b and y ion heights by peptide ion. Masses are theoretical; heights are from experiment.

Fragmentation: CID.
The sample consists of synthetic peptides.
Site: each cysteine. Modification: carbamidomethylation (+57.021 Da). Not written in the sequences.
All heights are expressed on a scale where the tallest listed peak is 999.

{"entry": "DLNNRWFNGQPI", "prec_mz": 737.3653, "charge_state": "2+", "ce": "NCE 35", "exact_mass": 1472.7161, "peaks": [[229.118, 353, "b2"], [229.155, 353, "y2"], [343.161, 12, "b3"], [357.213, 8, "y3"], [400.196, 1, "b6 2+"], [414.235, 21, "y4"], [457.204, 6, "b4"], [509.267, 13, "y8 2+"], [528.278, 49, "y5"], [559.262, 11, "b9 2+"], [566.288, 4, "y9 2+"], [613.305, 98, "b5"], [623.292, 199, "b10 2+"], [623.310, 199, "y10 2+"], [671.818, 102, "b11 2+"], [675.346, 92, "y6"], [679.852, 10, "y11 2+"], [799.385, 75, "b6"], [861.425, 53, "y7"], [946.453, 163, "b7"], [1017.526, 20, "y8"], [1060.496, 96, "b8"], [1117.517, 26, "b9"], [1131.569, 13, "y9"], [1245.576, 999, "b10"], [1245.612, 999, "y10"], [1342.629, 1, "b11"], [1358.696, 1, "y11"]]}

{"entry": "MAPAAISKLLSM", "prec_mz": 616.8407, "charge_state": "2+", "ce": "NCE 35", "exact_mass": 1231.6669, "peaks": [[203.085, 9, "b2"], [237.090, 132, "y2"], [300.138, 7, "b3"], [350.174, 21, "y3"], [371.175, 15, "b4"], [385.715, 1, "b8 2+"], [396.238, 1, "y7 2+"], [431.757, 1, "y8 2+"], [442.212, 80, "b5"], [442.257, 80, "b9 2+"], [463.258, 17, "y4"], [467.276, 2, "y9 2+"], [498.799, 40, "b10 2+"], [515.802, 999, "y10 2+"], [542.315, 106, "b11 2+"], [551.320, 18, "y11 2+"], [555.296, 111, "b6"], [591.353, 62, "y5"], [642.328, 54, "b7"], [678.385, 109, "y6"], [770.423, 35, "b8"], [791.470, 94, "y7"], [862.507, 50, "y8"], [883.507, 74, "b9"], [933.544, 11, "y9"], [996.591, 376, "b10"], [1030.597, 54, "y10"], [1083.623, 45, "b11"], [1101.634, 3, "y11"]]}

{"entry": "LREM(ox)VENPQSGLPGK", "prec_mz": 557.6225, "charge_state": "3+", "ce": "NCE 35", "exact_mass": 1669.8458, "peaks": [[200.121, 1, "b3 2+"], [204.134, 38, "y2"], [236.150, 1, "y5 2+"], [270.192, 11, "b2"], [273.639, 6, "b4 2+"], [301.187, 589, "y3"], [323.173, 20, "b5 2+"], [343.695, 20, "y7 2+"], [387.694, 126, "b6 2+"], [392.222, 999, "y8 2+"], [399.235, 9, "b3"], [414.271, 42, "y4"], [444.716, 192, "b7 2+"], [449.243, 145, "y9 2+"], [471.293, 169, "y5"], [493.242, 64, "b8 2+"], [546.270, 401, "b4"], [558.325, 5, "y6"], [563.299, 9, "y11 2+"], [600.788, 134, "b10 2+"], [629.298, 82, "b11 2+"], [636.816, 13, "y12 2+"], [645.339, 93, "b5"], [685.840, 798, "b12 2+"], [686.383, 798, "y7"], [701.338, 9, "y13 2+"], [734.367, 46, "b13 2+"], [762.877, 27, "b14 2+"], [774.381, 132, "b6"], [779.388, 150, "y14 2+"], [783.436, 304, "y8"], [888.424, 436, "b7"], [897.479, 87, "y9"], [985.477, 3, "b8"], [1026.521, 4, "y10"], [1113.536, 1, "b9"], [1200.568, 1, "b10"], [1257.589, 4, "b11"], [1370.673, 1, "b12"]]}